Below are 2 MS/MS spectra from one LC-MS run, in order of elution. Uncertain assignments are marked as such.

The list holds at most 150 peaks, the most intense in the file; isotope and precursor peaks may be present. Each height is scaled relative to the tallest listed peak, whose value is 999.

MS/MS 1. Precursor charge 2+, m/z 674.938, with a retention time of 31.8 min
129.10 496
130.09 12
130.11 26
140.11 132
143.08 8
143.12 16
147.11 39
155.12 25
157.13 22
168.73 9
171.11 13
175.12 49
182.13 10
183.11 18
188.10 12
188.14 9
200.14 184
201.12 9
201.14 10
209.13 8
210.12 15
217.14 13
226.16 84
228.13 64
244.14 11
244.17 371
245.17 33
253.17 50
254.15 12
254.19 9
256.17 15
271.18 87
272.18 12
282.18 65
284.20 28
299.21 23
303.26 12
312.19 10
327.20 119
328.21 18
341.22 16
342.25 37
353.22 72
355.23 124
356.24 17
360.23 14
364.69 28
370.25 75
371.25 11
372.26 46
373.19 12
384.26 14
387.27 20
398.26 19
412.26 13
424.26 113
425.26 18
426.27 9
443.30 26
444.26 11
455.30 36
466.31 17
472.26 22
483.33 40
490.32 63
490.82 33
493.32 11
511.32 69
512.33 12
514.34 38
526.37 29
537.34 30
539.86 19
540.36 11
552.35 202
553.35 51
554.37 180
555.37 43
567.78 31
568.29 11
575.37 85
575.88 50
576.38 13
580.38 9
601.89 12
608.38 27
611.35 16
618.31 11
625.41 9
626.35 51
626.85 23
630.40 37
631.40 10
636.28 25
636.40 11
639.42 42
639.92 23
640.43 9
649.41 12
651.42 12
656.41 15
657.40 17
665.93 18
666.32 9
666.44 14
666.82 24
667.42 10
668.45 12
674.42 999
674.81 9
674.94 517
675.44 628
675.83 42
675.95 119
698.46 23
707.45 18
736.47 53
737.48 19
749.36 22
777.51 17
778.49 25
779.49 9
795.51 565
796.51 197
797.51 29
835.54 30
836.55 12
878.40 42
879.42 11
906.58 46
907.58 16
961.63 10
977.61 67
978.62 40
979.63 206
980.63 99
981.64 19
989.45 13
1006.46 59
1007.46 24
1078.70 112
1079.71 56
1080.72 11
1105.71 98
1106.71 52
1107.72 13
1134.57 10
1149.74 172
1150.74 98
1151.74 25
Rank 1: AKAVK(prop)PK(prop)AAKPK
Match confidence: 0.90
Other candidates: n/a
Mods: propionylation on K5 and propionylation on K7 | Calculated mass: 1347.8602 Da | Matched intensity: 73% | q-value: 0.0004 | Precursor neutral mass: 1347.861 Da
Explained peaks:
p 2+ 13C 675.44
y7 795.51
p 2+ 674.94
y1-H2O 129.10
y2 244.17
y8 979.63
internal PK(prop)AAK 552.35
y7 13C 796.51
b2 200.14
b5 554.37
y10 1149.74
y3-NH3 355.23
internal K(prop)AA 327.20
internal PK(prop)AA 424.26
y9 1078.70
y8 13C 980.63
b10 1105.71
y10 13C 1150.74
b3 271.18
y10 2+ 575.37
y2-H2O 226.16
b4 370.25
b4-NH3 353.22
b9 977.61
internal K(prop)P 282.18
y8 2+ 490.32
y9 13C 1079.71
b10 13C 1106.71
internal PK(prop)AAK 13C 553.35
b3-H2O 253.17
y10 2+ 13C 575.88
b8 906.58
y3 372.26
b5 13C 555.37
y11 2+ 639.42
b9 13C 978.62
internal KAVK(prop) 483.33
y1 147.11
y5 514.34
a4 342.25
internal K(prop)AAK 455.30
y8 2+ 13C 490.82
y2 13C 245.17
b7 835.54
b5-NH3 537.34
y7 13C2 797.51
a5 526.37
internal VK(prop) 284.20
y4 443.30
y1-H2O 13C 130.11
y10 13C2 1151.74
y7-NH3 778.49
y11 2+ 13C 639.92
internal KAV 299.21
y6 698.46
y9 2+ 539.86
y7 2+ 398.26
y8 13C2 981.64
p-H2O 2+ 665.93
internal PK(prop)AA 13C 425.26
b2-NH3 183.11
internal K(prop)AA 13C 328.21
y3-NH3 13C 356.24
internal K(prop)PK(prop) 466.31
internal AV-CO 143.12
b8 13C 907.58
y6-NH3 2+ 341.22
internal K(prop)A 256.17
p-H2O 2+ 13C 666.44
b10 13C2 1107.72
internal AV 171.11
y10 2+ 13C2 576.38
b3 13C 272.18
y1-NH3 130.09
b3-NH3 254.15
b11 2+ 601.89
b6 651.42
internal PK(prop)AAKP 649.41
b7 13C 836.55
b4 13C 371.25
y9 2+ 13C 540.36
y9 13C2 1080.72
b2 13C 201.14
b2-H2O 182.13
internal K(prop)P-CO 254.19
y11 2+ 13C2 640.43
y7-NH3 13C 779.49
y4-NH3 426.27
internal AA 143.08

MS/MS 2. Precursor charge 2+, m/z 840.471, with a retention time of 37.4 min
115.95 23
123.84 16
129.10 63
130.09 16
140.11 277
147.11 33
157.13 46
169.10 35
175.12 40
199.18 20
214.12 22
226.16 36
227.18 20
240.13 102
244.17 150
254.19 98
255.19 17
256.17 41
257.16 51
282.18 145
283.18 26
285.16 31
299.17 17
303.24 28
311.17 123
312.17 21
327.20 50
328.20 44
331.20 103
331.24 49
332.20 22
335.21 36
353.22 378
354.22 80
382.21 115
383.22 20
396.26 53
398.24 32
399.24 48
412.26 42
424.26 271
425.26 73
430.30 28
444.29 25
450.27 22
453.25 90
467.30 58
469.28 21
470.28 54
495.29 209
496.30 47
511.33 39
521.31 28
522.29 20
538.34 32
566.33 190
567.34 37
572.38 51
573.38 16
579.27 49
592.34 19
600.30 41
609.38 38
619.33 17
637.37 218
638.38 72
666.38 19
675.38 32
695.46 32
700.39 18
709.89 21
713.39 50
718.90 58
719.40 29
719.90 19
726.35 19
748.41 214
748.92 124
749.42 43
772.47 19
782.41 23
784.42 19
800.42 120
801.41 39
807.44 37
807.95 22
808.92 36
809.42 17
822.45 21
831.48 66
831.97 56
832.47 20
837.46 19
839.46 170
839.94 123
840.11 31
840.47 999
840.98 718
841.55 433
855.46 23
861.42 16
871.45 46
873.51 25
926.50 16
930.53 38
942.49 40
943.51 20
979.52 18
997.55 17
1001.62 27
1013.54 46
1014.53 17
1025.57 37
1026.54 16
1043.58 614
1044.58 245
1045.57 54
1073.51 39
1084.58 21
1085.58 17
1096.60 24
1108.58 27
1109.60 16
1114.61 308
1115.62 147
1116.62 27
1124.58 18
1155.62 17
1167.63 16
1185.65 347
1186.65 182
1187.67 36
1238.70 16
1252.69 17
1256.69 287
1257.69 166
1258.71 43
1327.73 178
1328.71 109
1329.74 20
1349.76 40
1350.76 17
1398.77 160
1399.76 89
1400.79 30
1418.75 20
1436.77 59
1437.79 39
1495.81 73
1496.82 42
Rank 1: no reliable match
Precursor neutral mass: 1678.927 Da

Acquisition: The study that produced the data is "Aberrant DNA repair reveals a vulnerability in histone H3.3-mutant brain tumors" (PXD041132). The specimen is from Homo sapiens. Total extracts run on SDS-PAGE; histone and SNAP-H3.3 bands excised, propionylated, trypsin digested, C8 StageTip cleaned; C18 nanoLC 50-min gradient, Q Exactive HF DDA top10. The protease used was trypsin. These are HCD spectra acquired on Q Exactive HF.